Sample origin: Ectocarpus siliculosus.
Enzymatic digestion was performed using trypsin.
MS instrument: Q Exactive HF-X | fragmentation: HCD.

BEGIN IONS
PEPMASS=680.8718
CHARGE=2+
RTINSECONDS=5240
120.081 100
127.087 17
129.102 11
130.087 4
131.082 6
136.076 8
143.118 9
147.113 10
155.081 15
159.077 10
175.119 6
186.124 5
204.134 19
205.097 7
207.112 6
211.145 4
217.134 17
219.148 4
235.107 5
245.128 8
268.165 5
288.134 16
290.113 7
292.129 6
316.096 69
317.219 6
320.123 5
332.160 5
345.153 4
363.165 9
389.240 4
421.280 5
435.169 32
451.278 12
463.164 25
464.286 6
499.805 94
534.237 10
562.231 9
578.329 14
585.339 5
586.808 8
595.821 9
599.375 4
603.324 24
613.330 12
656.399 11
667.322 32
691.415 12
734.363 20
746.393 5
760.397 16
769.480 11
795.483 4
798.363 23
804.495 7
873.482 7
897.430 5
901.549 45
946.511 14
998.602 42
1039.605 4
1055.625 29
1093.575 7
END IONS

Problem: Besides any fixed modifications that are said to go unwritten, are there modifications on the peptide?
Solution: None to report.

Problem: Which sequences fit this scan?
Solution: {"GLPFSLLEDEIK": "99%"}

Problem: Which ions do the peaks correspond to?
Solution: {"120.081": "immonium F", "129.102": "y(1)-H2O", "130.087": "y(1)-NH3", "143.118": "a(2)", "147.113": "y(1)", "268.165": "b(3)", "389.240": "y(3)", "586.808": "y(10)-H2O 2+", "595.821": "y(10) 2+", "746.393": "y(6)", "946.511": "y(8)", "1093.575": "y(9)"}
Likely co-fragmented peptide: ASFGPPLINFLGK [z=2] - b(2) 159.077, y(2) 204.134, y(3) 317.219, b(4) 363.165, y(4) 464.286, y(5) 578.329, y(6) 691.415, y(7) 804.495, y(8) 901.549, y(9) 998.602, y(10) 1055.625